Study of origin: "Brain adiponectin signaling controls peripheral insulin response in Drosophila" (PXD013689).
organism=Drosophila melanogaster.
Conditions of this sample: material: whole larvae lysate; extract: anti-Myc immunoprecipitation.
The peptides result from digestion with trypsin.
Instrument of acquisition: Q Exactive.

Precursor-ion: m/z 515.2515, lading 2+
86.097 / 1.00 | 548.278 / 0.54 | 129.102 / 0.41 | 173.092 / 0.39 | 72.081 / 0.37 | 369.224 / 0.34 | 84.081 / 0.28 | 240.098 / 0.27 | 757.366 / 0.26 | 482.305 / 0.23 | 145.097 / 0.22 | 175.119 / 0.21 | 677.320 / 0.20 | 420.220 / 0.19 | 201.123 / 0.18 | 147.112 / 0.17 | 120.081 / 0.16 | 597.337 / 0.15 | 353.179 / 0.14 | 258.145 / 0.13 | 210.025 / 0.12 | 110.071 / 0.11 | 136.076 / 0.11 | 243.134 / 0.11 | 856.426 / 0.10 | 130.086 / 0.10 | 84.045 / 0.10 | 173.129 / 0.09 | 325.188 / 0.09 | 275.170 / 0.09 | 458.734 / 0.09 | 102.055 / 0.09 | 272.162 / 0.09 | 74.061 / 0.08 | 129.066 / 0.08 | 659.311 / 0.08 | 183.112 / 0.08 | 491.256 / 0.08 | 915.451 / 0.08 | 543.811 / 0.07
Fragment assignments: 175.119: y1 +R; 420.220: y4 +GTS; 491.256: y5 +A; 548.278: y6 +G; 677.320: y7 +E; 240.098: b2 +(pyro)-QQ; 353.179: b3 +L; 659.311: y7-18; 84.045: a1; 325.188: a3; 74.061: immonium T; 86.097: immonium L/I; 102.055: immonium E
Sequence: (pyro)-QQLEGAGTSR - 0.99
Precursor error: -0.2 ppm | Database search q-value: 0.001 | Observed mass: 1028.488 Da | Stretches of unproven order: Q1-Q2, G7-S9
Looks chimeric with: TAVC(cam)DIPPR (2+, m/z 514.76): 173.092: b2; 272.162: b3; 369.224: y3; 482.305: y4; 597.337: y5; 757.366: y6